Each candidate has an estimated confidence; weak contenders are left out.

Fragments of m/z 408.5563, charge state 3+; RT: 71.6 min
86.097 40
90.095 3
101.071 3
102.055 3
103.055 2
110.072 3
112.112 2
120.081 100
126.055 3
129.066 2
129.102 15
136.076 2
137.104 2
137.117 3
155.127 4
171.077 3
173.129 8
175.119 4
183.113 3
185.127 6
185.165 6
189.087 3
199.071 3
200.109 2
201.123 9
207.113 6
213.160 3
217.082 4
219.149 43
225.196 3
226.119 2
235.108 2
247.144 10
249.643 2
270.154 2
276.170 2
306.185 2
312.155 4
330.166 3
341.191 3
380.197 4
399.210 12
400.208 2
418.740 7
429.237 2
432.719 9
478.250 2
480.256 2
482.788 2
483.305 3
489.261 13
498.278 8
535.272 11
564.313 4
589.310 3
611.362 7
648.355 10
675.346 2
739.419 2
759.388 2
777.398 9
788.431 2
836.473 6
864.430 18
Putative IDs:
#1 FVLSELGHADK(+8), probability 99%
Chemical formula: C49[13C]6H86N12[15N]2O17 | Calculated monoisotopic mass: 1222.6437 Da | Precursor error: +2.7 ppm | Backbone bonds with an ion: 9 of 10 | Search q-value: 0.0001 | Observed mass: 1222.647 Da | Stretches of unproven order: F1-V2
Peak identities: 120.081 F immonium, 219.149 a2, 86.097 L/I immonium, 864.430 y8, 489.261 y9²⁺, 535.272 y5, 247.144 b2, 648.355 y6, 201.123 internal LS, 432.719 y8²⁺, 777.398 y7, 173.129 internal LS-CO, 185.165 internal VL-CO, 155.127 y1, 312.155 internal LSE-H2O, 217.082 internal SE, 380.197 y7-H2O²⁺, 137.117 y1-H2O, 102.055 E immonium, 341.191 y3, 110.072 H immonium, 199.071 internal SE-H2O, 213.160 internal VL, 330.166 internal LSE, 183.113 internal LS-H2O, 189.087 internal SE-CO, 759.388 y7-H2O, 480.256 y9-H2O²⁺, 478.250 y4, 429.237 internal VLSE, 270.154 y2

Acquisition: The sample is from Drosophila melanogaster. Recorded for this sample: strain: S2R+; material: cells; silac mix: Hakai knockdown (heavy) vs lacZ control knockdown (light), forward. Cleaved with trypsin. Instrument: Q Exactive Plus, HCD.